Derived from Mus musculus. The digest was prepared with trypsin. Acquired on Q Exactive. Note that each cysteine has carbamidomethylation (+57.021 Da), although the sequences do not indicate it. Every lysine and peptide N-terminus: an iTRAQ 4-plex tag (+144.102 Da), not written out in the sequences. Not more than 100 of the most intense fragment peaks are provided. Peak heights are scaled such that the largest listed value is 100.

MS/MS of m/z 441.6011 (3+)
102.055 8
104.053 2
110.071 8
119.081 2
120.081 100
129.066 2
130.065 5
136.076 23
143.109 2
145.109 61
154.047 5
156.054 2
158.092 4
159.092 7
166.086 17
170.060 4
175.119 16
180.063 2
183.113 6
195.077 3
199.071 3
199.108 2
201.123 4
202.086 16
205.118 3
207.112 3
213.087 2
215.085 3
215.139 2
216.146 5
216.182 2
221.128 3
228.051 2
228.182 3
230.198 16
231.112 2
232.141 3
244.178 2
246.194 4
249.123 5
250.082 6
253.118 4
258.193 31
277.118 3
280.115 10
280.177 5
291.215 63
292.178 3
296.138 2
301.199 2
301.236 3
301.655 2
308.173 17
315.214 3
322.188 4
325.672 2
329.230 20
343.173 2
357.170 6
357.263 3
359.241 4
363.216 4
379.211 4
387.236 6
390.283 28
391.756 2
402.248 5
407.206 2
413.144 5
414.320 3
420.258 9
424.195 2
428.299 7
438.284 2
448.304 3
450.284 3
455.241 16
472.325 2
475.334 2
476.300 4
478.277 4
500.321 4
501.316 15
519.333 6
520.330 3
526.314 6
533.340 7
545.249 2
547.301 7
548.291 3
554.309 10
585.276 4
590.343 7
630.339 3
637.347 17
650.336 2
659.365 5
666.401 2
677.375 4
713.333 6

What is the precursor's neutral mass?
Multiplying (m/z − 1.00728) by 3 gives a neutral mass of 1321.781 Da.

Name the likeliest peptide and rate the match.
LAFNSLLEK [0.99]

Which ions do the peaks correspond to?
immonium E (102.055) | immonium F (120.081) | intact tag (145.109) | a1 (230.198) | b1 (258.193) | y1 (291.215) | a2 (301.236) | b2 (329.230) | y2-H2O (402.248) | y2 (420.258) | a3 (448.304) | b3 (476.300) | y3 (533.340) | b4 (590.343) | b5-H2O (659.365) | b5 (677.375)

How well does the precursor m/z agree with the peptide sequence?
The calculated value is m/z 441.6023, and the resulting error is -2.6 ppm.

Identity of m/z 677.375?
It is b5 at m/z 677.375: the first 5 residues (LAFNS), charge 1+.

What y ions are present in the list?
y1, y2 and y3.

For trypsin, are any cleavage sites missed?
No missed cleavages.